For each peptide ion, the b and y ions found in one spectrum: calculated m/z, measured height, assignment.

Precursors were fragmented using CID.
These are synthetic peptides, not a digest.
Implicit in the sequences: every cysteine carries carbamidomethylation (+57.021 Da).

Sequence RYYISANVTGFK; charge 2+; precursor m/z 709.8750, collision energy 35
294.181 259 y2+
320.172 25 b2+
333.184 37 y6++
351.203 395 y3+
368.703 49 y7++
377.698 12 b6++
412.219 37 y8++
434.719 99 b7++
452.250 617 y4+
468.761 62 y9++
483.235 136 b3+
484.253 160 b8++
534.777 148 b9++
550.293 37 y10++
551.319 185 y5+
563.288 210 b10++
596.319 703 b4+
631.824 74 y11++
636.822 136 b11++
665.362 284 y6+
683.351 407 b5+
736.399 136 y7+
754.388 308 b6+
823.431 321 y8+
868.431 752 b7+
936.515 259 y9+
967.500 777 b8+
1068.547 629 b9+
1099.578 123 y10+
1125.569 999 b10+
1262.642 234 y11+
1272.637 863 b11+

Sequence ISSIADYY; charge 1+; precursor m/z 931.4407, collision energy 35
288.155 21 b3+
345.145 41 y2+
401.239 31 b4+
472.277 82 b5+
531.209 82 y4+
587.304 237 b6+
644.293 72 y5+
731.325 103 y6+
750.367 999 b7+

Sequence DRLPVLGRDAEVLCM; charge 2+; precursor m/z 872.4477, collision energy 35
272.135 10 b2+
310.089 30 y2+
385.219 10 b3+
423.173 10 y3+
454.277 60 b8++
511.791 150 b9++
547.309 10 b10++
581.341 10 b5+
611.831 80 b11++
661.365 30 b12++
694.425 30 b6+
717.907 50 b13++
722.321 30 y6+
751.446 20 b7+
797.922 40 b14++
814.934 999 y14++
907.547 20 b8+
1022.574 50 b9+
1050.471 40 y9+
1163.555 20 y10+
1359.676 60 y12+
1472.760 40 y13+

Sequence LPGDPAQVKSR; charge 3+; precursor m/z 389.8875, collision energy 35
211.144 158 b2+
383.193 263 b4+
393.235 316 y7++
479.259 947 y9++
480.245 578 b5+
489.314 105 y4+
527.786 999 y10++
617.373 53 y5+

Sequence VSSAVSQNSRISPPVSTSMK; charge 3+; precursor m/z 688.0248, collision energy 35
326.670 70 y6++
345.177 80 b4+
375.197 150 y7++
423.723 579 y8++
444.245 100 b5+
466.233 10 y4+
467.239 40 y9++
508.760 130 b10++
523.781 30 y10++
531.277 40 b6+
553.265 40 y5+
565.302 180 b11++
601.832 100 y11++
608.818 410 b12++
645.348 90 y12++
652.333 80 y6+
657.344 100 b13++
659.336 50 b7+
702.369 120 y13++
705.870 10 b14++
749.386 150 y7+
755.405 20 b15++
766.398 170 y14++
773.379 30 b8+
809.914 999 y15++
846.439 629 y8+
849.444 20 b17++
859.449 519 y16++
860.411 130 b9+
892.961 10 b18++
894.967 200 y17++
933.471 180 y9+
938.483 879 y18++
958.481 20 b19++
981.999 260 y19++
1016.512 30 b10+
1046.555 70 y10+
1129.596 40 b11+
1202.656 40 y11+
1216.628 120 b12+

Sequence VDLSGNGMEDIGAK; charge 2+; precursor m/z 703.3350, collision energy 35
215.103 30 b2+
218.150 20 y2+
275.171 270 y3+
328.187 80 b3+
388.255 210 y4+
415.219 130 b4+
472.240 60 b5+
496.229 20 y10++
503.282 160 y5+
539.745 60 y11++
586.283 140 b6+
596.287 999 y12++
632.325 330 y6+
643.305 40 b7+
653.801 100 y13++
763.365 220 y7+
774.345 70 b8+
820.387 609 y8+
903.388 50 b9+
934.430 290 y9+
991.451 779 y10+
1018.415 180 b10+
1078.483 719 y11+
1131.499 220 b11+
1188.520 30 b12+
1191.567 90 y12+
1259.557 80 b13+
1306.594 10 y13+

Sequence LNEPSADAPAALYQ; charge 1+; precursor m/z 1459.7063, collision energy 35
565.298 20 y5+
612.299 10 b6+
662.351 779 y6+
733.388 350 y7+
798.363 80 b8+
848.415 60 y8+
895.416 40 b9+
919.452 50 y9+
966.453 130 b10+
1037.490 430 b11+
1103.537 929 y11+
1150.574 999 b12+
1232.579 210 y12+
1313.637 999 b13+
1346.622 20 y13+

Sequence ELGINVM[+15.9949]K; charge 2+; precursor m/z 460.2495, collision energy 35
147.113 30 y1+
243.134 50 b2+
294.148 60 y2+
339.186 130 y6++
393.217 80 y3+
395.728 70 y7++
413.239 10 b4+
507.260 999 y4+
620.344 30 y5+
677.365 190 y6+
773.386 20 b7+

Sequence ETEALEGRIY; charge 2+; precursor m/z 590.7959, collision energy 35
182.081 220 y1+
231.098 50 b2+
295.165 190 y2+
319.169 10 y5++
360.140 60 b3+
375.711 10 y6++
411.229 20 y7++
431.177 100 b4+
443.717 400 b8++
451.266 100 y3+
475.751 60 y8++
500.259 519 b9++
508.288 999 y4+
526.275 440 y9++
544.261 210 b5+
637.330 999 y5+
673.304 220 b6+
730.325 30 b7+
750.414 340 y6+
821.452 170 y7+
886.427 350 b8+
950.494 150 y8+
999.511 509 b9+

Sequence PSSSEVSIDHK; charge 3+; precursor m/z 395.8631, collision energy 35
142.589 30 y2++
147.113 40 y1+
185.092 50 b2+
256.645 110 y4++
272.124 30 b3+
284.172 190 y2+
300.161 450 y5++
349.695 430 y6++
359.156 60 b4+
399.199 40 y3+
414.217 10 y7++
457.733 60 y8++
488.199 879 b5+
501.249 300 y9++
512.283 360 y4+
520.238 70 b10++
544.765 320 y10++
587.267 270 b6+
599.315 999 y5+
674.299 70 b7+
698.383 60 y6+
902.410 20 b9+

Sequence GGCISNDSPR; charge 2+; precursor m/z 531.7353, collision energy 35
175.119 20 y1+
272.172 200 y2+
275.081 330 b3+
359.204 220 y3+
388.165 190 b4+
474.231 110 y4+
475.197 519 b5+
503.225 20 y9++
588.274 240 y5+
589.240 80 b6+
675.306 999 y6+
704.267 110 b7+
788.390 350 y7+
791.299 100 b8+
888.352 10 b9+

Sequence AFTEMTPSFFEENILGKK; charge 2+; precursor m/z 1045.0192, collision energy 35
332.229 20 y3+
445.313 40 y4+
449.203 20 b4+
558.397 10 y5+
580.244 20 b5+
672.440 40 y6+
681.291 60 b6+
704.877 70 y12++
755.401 80 y13++
778.344 10 b7+
801.483 60 y7+
820.921 70 y14++
865.376 20 b8+
885.443 50 y15++
930.525 80 y8+
935.966 140 y16++
971.966 30 b17++
1009.501 50 y17++
1012.444 90 b9+
1077.594 120 y9+
1159.513 30 b10+
1224.662 60 y10+
1288.555 20 b11+
1311.694 60 y11+
1408.747 999 y12+
1417.598 10 b12+
1509.795 240 y13+
1640.835 40 y14+
1644.725 20 b14+
1757.809 10 b15+